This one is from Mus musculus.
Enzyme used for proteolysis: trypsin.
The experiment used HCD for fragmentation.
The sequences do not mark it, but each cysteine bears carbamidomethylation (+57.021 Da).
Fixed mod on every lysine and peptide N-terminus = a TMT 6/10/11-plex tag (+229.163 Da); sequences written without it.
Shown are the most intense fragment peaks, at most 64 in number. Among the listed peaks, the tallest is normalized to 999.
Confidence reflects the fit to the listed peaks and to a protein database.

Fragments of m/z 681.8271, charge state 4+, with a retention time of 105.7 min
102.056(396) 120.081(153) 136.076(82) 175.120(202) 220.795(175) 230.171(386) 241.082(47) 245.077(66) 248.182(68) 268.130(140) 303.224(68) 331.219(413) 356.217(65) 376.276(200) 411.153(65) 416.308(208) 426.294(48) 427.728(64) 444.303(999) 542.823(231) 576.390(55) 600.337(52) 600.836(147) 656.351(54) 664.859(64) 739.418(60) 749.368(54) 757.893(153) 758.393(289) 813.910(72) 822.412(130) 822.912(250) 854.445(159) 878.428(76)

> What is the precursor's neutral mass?
A neutral mass of 2723.279 Da follows from (m/z − 1.00728) × 4.

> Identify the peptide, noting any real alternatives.
TLPS[+79.9663]EDEEGEEDKEFYLR (99%)

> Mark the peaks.
175.120 y1 +R
542.823 y6 2+
600.337 y7 2+ +D
664.859 y8 2+ +E
757.893 y10 2+ +GE
822.412 y11 2+ +E
331.219 b1 +T
444.303 b2 +L
656.351 y8-NH3 2+
878.428 y12-NH3 2+
426.294 b2-H2O
739.418 b5-H3PO4
854.445 b6-H3PO4
303.224 a1
416.308 a2
245.077 int(ED)
102.056 immonium E
120.081 immonium F
136.076 immonium Y
230.171 intact tag
822.912 y11 2+ isotope

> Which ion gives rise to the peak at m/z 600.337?
m/z 600.337 corresponds to y7 2+, i.e. the last 7 residues (DKEFYLR), charge 2+.

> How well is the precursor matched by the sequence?
Against the calculated m/z of 681.8228, the error is +6.3 ppm.